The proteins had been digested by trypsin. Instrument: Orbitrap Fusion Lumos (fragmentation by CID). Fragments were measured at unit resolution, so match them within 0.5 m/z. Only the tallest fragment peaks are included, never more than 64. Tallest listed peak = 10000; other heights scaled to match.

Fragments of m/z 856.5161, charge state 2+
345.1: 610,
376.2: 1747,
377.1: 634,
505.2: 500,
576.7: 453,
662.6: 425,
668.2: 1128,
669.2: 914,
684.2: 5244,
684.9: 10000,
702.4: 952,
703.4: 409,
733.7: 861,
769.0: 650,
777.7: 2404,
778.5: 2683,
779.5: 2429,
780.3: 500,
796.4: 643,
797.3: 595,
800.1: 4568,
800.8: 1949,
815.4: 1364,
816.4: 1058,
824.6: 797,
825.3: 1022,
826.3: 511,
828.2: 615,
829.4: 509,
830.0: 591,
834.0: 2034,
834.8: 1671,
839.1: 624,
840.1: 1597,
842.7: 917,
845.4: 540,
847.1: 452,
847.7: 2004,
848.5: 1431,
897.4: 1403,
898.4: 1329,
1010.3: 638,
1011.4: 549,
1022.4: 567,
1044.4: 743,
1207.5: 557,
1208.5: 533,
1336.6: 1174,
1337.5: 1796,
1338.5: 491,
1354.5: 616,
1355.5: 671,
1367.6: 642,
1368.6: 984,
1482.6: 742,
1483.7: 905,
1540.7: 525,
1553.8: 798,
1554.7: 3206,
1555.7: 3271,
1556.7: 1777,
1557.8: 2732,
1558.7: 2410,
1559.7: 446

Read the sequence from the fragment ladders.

In neutral form, the 2+ precursor at m/z 856.5161 has a mass of 1711.018 Da.

y ladder, starting at 19.018 for water plus a proton, read from the C-terminus:
y1 376.2: +357.2 = K(+229.16)
y2 505.2: +129.0 = E
y3 668.2: +163.0 = Y
y4 796.4: +128.2 = Q
y5 897.4: +101.0 = T
y6 1010.3: +112.9 = L/I
y7 1367.6: +357.3 = K(+229.16)
Subtract the last y ion from the whole peptide (MH+): 344.4 = D with the terminal +229.16

b fragments, read from the N-terminus, starting with one proton (1.007):
b1 345.1: +344.1 = D with the terminal +229.16
b2 702.4: +357.3 = K(+229.16)
b3 815.4: +113.0 = L/I
b5 1044.4: +229.0 = a gap (could be D + N, or Q + T, in either order)
b6 1207.5: +163.1 = Y
b7 1336.6: +129.1 = E
Difference between MH+ less water and the last b ion: 357.4 = K(+229.16)

The spectrum matches [+229.1629]-DK[+229.1629]ITQYEK[+229.1629], whose calculated mass is 1711.012 Da. Telling L from I takes more than these masses.

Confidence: 99%
Ions assigned:
m/z 376.2: y1
m/z 505.2: y2
m/z 668.2: y3
m/z 796.4: y4
m/z 897.4: y5
m/z 1010.3: y6
m/z 1367.6: y7
m/z 684.9: y7(2+)
m/z 345.1: b1
m/z 702.4: b2
m/z 815.4: b3
m/z 1044.4: b5
m/z 1207.5: b6
m/z 1336.6: b7
m/z 377.1: y1 iso1
m/z 703.4: b2 iso1
m/z 1208.5: b6 iso1